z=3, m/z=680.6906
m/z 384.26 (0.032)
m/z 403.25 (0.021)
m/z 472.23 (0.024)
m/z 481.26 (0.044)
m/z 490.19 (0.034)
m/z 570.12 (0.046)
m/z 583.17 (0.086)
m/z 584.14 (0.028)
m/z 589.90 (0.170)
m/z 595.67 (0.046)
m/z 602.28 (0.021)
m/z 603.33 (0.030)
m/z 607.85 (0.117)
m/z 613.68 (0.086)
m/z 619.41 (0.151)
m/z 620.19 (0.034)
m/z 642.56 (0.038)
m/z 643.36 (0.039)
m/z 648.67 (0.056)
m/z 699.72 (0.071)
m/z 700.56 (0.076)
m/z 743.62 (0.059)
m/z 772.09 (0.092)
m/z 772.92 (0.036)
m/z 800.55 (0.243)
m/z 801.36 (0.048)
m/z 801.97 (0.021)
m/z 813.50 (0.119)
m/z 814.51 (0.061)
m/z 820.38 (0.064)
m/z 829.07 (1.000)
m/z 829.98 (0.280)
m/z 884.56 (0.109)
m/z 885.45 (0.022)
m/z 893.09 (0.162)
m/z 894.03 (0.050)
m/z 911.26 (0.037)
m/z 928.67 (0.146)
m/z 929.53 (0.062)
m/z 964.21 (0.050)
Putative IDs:
1. LAAQGGGSGGAANSKPLLSGGNR, 0.99
Mods: none | Chemical formula: C83H142N30O30 | Calculated monoisotopic mass: 2039.0508 Da | Precursor mass error: -0.4 ppm | Share of listed intensity explained: 58% | Protein: Putative ras-related protein RAB1A (C4B63_45g134, A0A2V2V7W0) | Residues: 173-195 | Protein's organism: Trypanosoma cruzi | Observed mass: 2039.050 Da | Stretches of unproven order: S8-K15, P16-L17, G20-R23
Peak identities:
mz,ion
403.25,y4
490.19,y5
603.33,y6
813.50,y8
743.62,y16^2
772.09,y17^2
800.55,y18^2
829.07,y19^2
893.09,y20^2
928.67,y21^2
619.41,y21^3
964.21,y22^2
384.26,b4
472.23,y5-H2O
481.26,b6-NH3
814.51,y8+i

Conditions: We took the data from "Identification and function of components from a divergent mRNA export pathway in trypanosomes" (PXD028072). Sampled organism(s): Trypanosoma cruzi Dm28c. Experimental condition: strain: Dm28c; treatment: pull-down bait TcSub2. The proteins had been digested by trypsin. Note that the instrument was LTQ Orbitrap XL ETD. Fragment m/z values are accurate only to about 0.5.